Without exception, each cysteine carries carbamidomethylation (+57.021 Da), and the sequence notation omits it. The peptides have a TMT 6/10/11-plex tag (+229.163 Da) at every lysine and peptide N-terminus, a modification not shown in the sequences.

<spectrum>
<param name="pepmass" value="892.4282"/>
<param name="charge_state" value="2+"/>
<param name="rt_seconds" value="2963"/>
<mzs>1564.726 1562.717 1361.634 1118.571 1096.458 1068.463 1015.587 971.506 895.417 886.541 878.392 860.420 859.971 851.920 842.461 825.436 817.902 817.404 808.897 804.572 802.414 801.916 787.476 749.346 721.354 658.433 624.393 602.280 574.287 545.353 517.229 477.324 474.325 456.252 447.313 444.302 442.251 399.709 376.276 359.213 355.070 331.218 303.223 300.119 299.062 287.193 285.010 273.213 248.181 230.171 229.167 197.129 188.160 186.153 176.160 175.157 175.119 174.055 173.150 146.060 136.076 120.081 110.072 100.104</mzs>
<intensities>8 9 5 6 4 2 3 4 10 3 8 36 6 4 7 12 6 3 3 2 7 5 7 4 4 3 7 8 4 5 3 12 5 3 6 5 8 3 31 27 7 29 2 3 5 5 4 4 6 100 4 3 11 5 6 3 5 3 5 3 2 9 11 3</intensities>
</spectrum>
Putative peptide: EM[+15.9949]CFEW[+31.9898]FTK (90%)
Mods: oxidation on M2 and dioxidation on W6
Chemical formula: C75[13C]8H120N14[15N]2O23S2
Calculated mass: 1782.8363 Da
Error: +3.1 ppm
Share of listed intensity explained: 52%
Bonds covered: 7 of 8
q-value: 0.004
Species: Mus musculus
Precursor neutral mass: 1782.842 Da
Matched peaks:
- F immonium, 120.081
- tag ion, 230.171
- a1, 331.218
- b1, 359.213
- y1, 376.276
- b2-64, 442.251
- y2, 477.324
- b3-64, 602.280
- y3, 624.393
- b4-64, 749.346
- y4-17, 825.436
- y4, 842.461
- b5-64, 878.392
- y5, 971.506
- b6-64, 1096.458
- y6, 1118.571
- y8-64, 1361.634

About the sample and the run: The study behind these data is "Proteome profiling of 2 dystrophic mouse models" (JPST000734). This sample is of Mus musculus origin. Recorded for this sample: strain: C57BL/6 background; material: tibialis anterior muscle; health: mixed: healthy and Duchenne muscular dystrophy models; multiplexed genotypes: wild type, mdx, mdx52 (3 mice each); fraction: IEF fraction 49. Digestion protease: trypsin. Instrument and fragmentation method: Q Exactive, HCD.